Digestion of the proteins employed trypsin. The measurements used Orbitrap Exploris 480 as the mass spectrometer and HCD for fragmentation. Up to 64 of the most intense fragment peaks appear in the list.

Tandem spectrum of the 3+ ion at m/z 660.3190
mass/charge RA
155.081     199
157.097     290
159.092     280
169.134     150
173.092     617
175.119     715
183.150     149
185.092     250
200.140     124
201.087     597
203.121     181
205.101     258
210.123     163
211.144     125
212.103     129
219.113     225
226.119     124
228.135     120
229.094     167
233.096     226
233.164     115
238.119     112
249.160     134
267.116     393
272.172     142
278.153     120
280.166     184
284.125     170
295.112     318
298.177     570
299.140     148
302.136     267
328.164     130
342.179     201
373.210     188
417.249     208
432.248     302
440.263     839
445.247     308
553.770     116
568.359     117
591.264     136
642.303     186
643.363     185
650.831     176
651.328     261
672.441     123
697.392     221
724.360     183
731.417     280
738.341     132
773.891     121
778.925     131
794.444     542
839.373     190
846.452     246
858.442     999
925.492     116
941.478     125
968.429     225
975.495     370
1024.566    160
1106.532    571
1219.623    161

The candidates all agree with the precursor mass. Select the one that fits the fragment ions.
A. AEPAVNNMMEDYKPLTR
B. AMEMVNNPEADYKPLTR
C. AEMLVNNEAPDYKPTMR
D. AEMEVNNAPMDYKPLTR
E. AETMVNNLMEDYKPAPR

E, namely AETMVNNLMEDYKPAPR. Matching b and y ions: 3 for A, 1 for B, 3 for C, 2 for D and 14 for E.

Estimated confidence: firm
Fragment annotation: {"173.092": "a2", "175.119": "y1", "201.087": "b2", "272.172": "y2", "284.125": "b3-H2O", "302.136": "b3", "328.164": "int VNN", "342.179": "int NNL", "440.263": "y4", "553.770": "y9++", "568.359": "y5", "724.360": "y12++", "731.417": "y6", "773.891": "y13++", "846.452": "y7", "975.495": "y8", "1106.532": "y9", "1219.623": "y10"}